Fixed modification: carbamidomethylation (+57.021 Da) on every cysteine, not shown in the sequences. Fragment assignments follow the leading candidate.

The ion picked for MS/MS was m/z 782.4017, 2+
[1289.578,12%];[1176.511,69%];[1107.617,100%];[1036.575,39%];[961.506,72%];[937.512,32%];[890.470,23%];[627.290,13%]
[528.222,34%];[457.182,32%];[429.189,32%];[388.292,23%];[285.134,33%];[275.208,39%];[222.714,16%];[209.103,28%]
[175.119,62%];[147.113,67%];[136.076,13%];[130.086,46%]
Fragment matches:
  147.113 y1+
  275.208 y2+
  388.292 y3+
  937.512 y7+
  1036.575 y8+
  1107.617 y9+
  457.182 b4+
  528.222 b5+
  627.290 b6+
  1176.511 b10+
  1289.578 b11+
  130.086 y1-NH3+
  429.189 a4+
  209.103 HA internal
  285.134 FH internal
  136.076 Y immonium
Sequence: GN[Deamidated]FHAVYRDDLKK - highly likely, 95%
Modifications: deamidation on N2
Calculated monoisotopic mass: 1562.7841 Da
Error: +3.0 ppm
Explained intensity: 78%
Bond coverage: 6 of 12
Protein match: Protein S100-A8 (S100A8, P05109)
Location: 24-36
Organism: Homo sapiens
Stretches of unproven order: G1-H4, Y7-D10

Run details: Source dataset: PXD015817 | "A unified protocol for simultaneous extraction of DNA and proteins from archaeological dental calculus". The specimen is from Homo sapiens. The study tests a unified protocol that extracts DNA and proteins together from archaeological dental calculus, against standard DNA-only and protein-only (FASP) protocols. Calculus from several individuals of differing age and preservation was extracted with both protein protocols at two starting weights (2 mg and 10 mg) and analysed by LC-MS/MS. The sample: material: archaeological dental calculus. The protease used was trypsin. The instrument was Q Exactive.